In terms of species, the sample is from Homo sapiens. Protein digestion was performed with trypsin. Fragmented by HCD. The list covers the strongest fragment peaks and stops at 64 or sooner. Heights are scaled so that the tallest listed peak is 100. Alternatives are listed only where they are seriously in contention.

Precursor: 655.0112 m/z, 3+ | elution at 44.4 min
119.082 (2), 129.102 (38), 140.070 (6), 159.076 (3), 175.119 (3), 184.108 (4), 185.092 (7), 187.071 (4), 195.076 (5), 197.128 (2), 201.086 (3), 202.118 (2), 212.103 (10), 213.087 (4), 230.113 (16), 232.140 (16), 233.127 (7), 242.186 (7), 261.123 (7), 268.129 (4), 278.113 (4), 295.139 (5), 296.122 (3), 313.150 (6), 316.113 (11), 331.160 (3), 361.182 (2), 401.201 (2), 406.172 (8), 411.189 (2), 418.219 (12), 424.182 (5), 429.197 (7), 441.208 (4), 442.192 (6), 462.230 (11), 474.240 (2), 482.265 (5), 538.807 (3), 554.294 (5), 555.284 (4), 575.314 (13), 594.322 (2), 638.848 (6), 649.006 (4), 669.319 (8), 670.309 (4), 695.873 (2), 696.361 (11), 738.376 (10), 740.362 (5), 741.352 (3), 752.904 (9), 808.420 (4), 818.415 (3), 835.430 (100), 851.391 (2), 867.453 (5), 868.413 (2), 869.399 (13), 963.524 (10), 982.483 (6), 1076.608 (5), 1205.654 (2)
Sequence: QTTQIN[+0.9840]AELKPYITEGR 99%
Chemical formula: C85H139N23O30
Theoretical neutral mass: 1962.0058 Da
Precursor mass error: +3.0 ppm
Source protein: Oxidoreductase NAD-binding domain-containing protein 1 (OXNAD1, Q96HP4)
Location: 248-264
Stretches of unproven order: Q1-T2
Peak identities: 835.430 y7 | 232.140 y2 | 230.113 b2 | 869.399 b8-H2O | 575.314 y5 | 418.219 y7²⁺ | 696.361 y12²⁺ | 316.113 N[+0.9840]AE internal | 462.230 y4 | 212.103 b2-H2O | 963.524 y8 | 738.376 y6 | 752.904 y13²⁺ | 669.319 b6-H2O | 429.197 IN[+0.9840]AE internal | 242.186 LK internal | 261.123 PY internal | 233.127 PY-CO internal | 442.192 b4-NH3 | 313.150 b3-H2O | 982.483 b9-H2O | 638.848 y11²⁺ | 1076.608 y9 | 740.362 b7-H2O | 482.265 y8²⁺ | 554.294 b5-H2O | 867.453 y15²⁺ | 187.071 N[+0.9840]A internal | 441.208 b4-H2O | 649.006 p-H2O³⁺ | 808.420 y14-NH3²⁺ | 670.309 b6-NH3 | 213.087 b2-NH3 | 201.086 AE internal | 331.160 b3 | 538.807 y9²⁺ | 175.119 y1 | 159.076 N[+0.9840]A-CO internal | 1205.654 y10 | 594.322 y10-H2O²⁺ | 202.118 a2 | 361.182 y3 | 401.201 ITEG internal